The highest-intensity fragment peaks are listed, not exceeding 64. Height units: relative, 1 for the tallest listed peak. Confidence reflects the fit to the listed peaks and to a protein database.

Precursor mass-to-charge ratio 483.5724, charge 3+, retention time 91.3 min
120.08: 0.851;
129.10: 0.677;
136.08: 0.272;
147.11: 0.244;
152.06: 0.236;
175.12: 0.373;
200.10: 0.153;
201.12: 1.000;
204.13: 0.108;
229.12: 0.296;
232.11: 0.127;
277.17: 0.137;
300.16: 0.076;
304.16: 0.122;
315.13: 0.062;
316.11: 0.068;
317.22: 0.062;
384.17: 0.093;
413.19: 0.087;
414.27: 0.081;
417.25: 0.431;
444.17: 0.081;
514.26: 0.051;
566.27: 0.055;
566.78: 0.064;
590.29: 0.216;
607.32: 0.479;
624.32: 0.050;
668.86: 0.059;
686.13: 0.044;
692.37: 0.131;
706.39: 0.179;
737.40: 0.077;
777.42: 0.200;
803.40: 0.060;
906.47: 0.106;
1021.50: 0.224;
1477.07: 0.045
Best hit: DLAQDEAVW(kyn)LER
Match probability: 0.90
Modifications: oxidation to kynurenine on W9
Molecular formula: C62H97N17O23
Precursor error: +0.7 ppm
Explained intensity: 54%
Bonds covered: 10 of 11
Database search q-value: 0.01
Protein match: DNA-3-methyladenine glycosylase (MPG, P29372)
Organism: Homo sapiens
Neutral mass: 1447.695 Da
Residues whose order the peaks leave open: D1-L2
Interpreted peaks: 175.12: y1 | 200.10: int. AQ | 201.12: a2 | 229.12: b2 | 300.16: b3 | 304.16: y2 | 315.13: int. AQD | 316.11: int. DEA | 417.25: y3 | 444.17: int. AQDE | 566.27: y9-H2O 2+ | 566.78: y9-H2O 2+ iso1 | 590.29: y4-NH3 | 607.32: y4 | 706.39: y5 | 777.42: y6 | 906.47: y7 | 1021.50: y8

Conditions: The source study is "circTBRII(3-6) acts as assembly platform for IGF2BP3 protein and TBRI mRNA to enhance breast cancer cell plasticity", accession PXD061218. Species of origin: Homo sapiens. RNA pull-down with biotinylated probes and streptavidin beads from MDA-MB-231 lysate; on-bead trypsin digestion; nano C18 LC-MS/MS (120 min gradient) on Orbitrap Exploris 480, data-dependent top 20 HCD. Sample conditions: strain: MDA-MB-231; material: cell lysate; extract: RNA pull-down with biotinylated antisense probe, on-bead tryptic digest. Protease: trypsin. Fragmentation was carried out by HCD, with Orbitrap Exploris 480 as the instrument.